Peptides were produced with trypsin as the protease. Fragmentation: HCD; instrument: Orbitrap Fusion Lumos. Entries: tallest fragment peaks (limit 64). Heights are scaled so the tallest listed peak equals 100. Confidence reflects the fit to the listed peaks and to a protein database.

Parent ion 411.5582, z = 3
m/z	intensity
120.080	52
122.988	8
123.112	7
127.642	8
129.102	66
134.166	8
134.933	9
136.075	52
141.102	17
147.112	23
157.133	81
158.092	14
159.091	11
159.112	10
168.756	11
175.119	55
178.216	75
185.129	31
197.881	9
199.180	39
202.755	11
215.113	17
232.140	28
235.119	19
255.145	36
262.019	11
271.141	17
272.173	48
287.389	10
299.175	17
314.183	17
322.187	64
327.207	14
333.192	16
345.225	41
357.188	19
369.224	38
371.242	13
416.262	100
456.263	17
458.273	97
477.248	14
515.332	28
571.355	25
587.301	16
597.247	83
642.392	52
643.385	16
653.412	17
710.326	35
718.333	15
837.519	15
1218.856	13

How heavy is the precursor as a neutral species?
1231.653 Da; that is (m/z − 1.00728) times 3.

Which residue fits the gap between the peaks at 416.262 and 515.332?
A gap of 99.070 fits valine (V), residue mass 99.068.

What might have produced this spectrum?
NK[GG]VMMVALGR
Confidence in the match: secure

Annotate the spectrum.
158.092 is y1-NH3, 175.119 is y1, 215.113 is y2-NH3, 232.140 is y2, 345.225 is y3, 357.188 is b2, 416.262 is y4, 456.263 is b3, 515.332 is y5, 587.301 is b4, 718.333 is b5

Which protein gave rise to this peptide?
mRNA turnover protein 4 homolog (MRTO4, Q9UKD2), residues 70 to 79.

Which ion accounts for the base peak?
m/z 416.262 is y4: the last 4 residues (ALGR), charge 1+.